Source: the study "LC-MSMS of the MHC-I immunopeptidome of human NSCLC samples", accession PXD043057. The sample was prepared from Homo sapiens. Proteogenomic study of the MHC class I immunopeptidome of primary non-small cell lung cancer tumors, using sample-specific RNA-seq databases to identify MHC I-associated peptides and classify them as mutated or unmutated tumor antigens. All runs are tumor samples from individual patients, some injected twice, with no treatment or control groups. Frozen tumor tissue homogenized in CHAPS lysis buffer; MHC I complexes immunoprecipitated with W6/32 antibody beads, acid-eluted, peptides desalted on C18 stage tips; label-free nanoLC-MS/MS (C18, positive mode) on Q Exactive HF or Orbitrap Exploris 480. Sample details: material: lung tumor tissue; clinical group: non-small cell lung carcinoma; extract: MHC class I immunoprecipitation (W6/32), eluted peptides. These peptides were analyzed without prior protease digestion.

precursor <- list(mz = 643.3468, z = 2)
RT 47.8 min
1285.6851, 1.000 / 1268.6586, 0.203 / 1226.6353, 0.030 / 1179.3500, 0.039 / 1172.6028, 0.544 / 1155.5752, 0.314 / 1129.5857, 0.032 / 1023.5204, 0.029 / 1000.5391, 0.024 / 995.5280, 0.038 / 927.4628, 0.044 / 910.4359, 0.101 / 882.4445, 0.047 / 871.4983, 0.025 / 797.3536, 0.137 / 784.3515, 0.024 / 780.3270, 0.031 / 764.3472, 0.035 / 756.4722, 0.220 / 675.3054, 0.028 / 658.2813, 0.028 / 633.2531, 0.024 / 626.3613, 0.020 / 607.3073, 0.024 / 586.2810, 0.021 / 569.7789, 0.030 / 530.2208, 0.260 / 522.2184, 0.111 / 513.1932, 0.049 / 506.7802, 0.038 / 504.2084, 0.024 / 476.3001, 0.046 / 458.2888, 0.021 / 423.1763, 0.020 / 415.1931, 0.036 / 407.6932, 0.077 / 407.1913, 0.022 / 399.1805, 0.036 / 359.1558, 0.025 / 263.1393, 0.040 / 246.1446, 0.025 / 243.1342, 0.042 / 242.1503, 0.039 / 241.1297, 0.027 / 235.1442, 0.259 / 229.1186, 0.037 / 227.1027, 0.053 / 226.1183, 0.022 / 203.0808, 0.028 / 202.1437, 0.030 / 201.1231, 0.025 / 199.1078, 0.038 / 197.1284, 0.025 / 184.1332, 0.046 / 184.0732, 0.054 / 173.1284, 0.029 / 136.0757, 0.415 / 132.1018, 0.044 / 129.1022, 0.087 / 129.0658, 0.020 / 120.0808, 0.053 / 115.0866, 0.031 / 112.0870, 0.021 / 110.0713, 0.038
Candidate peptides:
* REEDQRLINL, probability 0.99
Chemical formula: C53H92N18O19; Calculated mass: 1284.6786 Da; Precursor mass error: +0.3 ppm; Matched intensity: 41%; Neutral mass: 1284.679 Da
Assigned peaks:
imm R-17	112.0870
y(1)	132.1018
y(2)-17	229.1186
y(2)	246.1446
b(6)-17^2	399.1805
b(6)^2	407.6932
b(3)	415.1931
b(4)-17	513.1932
b(4)	530.2208
b(5)	658.2813
y(6)	756.4722
b(6)-17	797.3536
y(7)	871.4983
b(7)-17	910.4359
b(7)	927.4628
y(8)	1000.5391
b(8)-17	1023.5204
y(9)	1129.5857
prec	1285.6851